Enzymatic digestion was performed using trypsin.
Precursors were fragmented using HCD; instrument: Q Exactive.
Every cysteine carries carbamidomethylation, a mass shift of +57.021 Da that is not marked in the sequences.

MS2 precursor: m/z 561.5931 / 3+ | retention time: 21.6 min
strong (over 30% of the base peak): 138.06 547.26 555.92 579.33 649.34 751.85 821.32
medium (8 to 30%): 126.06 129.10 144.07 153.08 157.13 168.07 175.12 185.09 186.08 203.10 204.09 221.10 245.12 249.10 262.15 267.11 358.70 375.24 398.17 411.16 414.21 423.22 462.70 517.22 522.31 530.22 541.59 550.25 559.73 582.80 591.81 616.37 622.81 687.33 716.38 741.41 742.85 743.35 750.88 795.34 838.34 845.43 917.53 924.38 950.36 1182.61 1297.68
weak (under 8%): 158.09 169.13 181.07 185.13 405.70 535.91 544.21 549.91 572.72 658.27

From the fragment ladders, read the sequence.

The precursor at m/z 561.5931 with charge 3+ has a neutral mass of 1681.757 Da.

y series, C-terminal end first, starting from the mass of water plus a proton (19.018):
y1 175.12: +156.10 = R
y2 262.15: +87.03 = S
y3 375.24: +113.09 = L/I
y4 522.31: +147.07 = F
y5 579.33: +57.02 = G
y6 716.38: +137.05 = H
y7 845.43: +129.05 = E
Mass difference, last y ion to MH+: 837.33 = a gap (residues unknown)

b ladder (N-terminus first), start = proton (1.007):
b1 181.07: +180.06 = H with the terminal +43.01
b 838.34: +657.27 = a gap (residues unknown)

Reading, N- to C-terminus: [+43.0058]-H(657.27 Da)EHGFLSR (unresolved stretches are given as masses). L stands for leucine or isoleucine, which have the same mass.

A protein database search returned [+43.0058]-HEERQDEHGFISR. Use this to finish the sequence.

Gap 657.27 -> EERQD (657.272)
Its calculated mass is 1681.756 Da, and the precursor gives 1681.757.

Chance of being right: 0.85
Ions assigned:
175.12	y1
262.15	y2
375.24	y3
522.31	y4
579.33	y5
716.38	y6
358.70	y6(2+)
845.43	y7
423.22	y7(2+)
622.81	y10(2+)
687.33	y11(2+)
751.85	y12(2+)
181.07	b1
838.34	b6
158.09	y1-17
245.12	y2-17
414.21	y7-18(2+)
742.85	y12-18(2+)
743.35	y12-17(2+)
821.32	b6-17
950.36	b7-17
544.21	b8-17(2+)
572.72	b9-17(2+)
153.08	a1
411.16	a3
555.92	precursor-17(3+)
249.10	int(EH-18)
267.11	int(EH)